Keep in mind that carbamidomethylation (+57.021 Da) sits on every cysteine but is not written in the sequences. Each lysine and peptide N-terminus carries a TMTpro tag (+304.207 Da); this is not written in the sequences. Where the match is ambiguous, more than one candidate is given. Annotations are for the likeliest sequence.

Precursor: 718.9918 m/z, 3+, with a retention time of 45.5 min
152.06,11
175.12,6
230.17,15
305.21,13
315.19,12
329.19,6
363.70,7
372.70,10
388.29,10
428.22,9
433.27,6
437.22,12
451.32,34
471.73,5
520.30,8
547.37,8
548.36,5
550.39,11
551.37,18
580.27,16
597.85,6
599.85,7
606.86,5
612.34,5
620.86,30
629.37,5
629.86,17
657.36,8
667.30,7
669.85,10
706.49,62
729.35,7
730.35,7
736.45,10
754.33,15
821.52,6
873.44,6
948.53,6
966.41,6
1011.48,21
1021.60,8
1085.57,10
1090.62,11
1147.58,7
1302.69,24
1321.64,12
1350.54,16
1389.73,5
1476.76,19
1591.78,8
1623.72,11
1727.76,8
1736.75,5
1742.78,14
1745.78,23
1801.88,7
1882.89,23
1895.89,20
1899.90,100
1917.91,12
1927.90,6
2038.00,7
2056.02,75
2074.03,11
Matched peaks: 451.32 -> y1, 550.39 -> y2, 736.45 -> y4, 948.53 -> y6, 433.27 -> b1, 520.30 -> b2, 657.36 -> b3, 329.19 -> b3++, 372.70 -> b4++, 873.44 -> b5, 437.22 -> b5++, 363.70 -> b4-H2O++, 428.22 -> b5-H2O++, 471.73 -> b6-H3PO4++, 629.37 -> a3, 305.21 -> whole tag
Rank 1: QSHSES(ph)S(ph)PDGEVK, more likely than not, 75%; else QSHS(ph)ESS(ph)PDGEVK, less likely, 20%
Positional isomers that this scan does not fully resolve.
From protein: Serine/arginine repetitive matrix protein 2 (Srrm2, Q8BTI8)
Taxon: Mus musculus
Neutral mass: 2153.954 Da

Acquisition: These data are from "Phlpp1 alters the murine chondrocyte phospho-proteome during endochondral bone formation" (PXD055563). The sample was prepared from Mus musculus. The sample: material: chondrocytes; extract: phosphopeptide enriched (Fe-NTA); fraction: 08. Digestion was done with trypsin. Acquisition instrument: Orbitrap Fusion Lumos.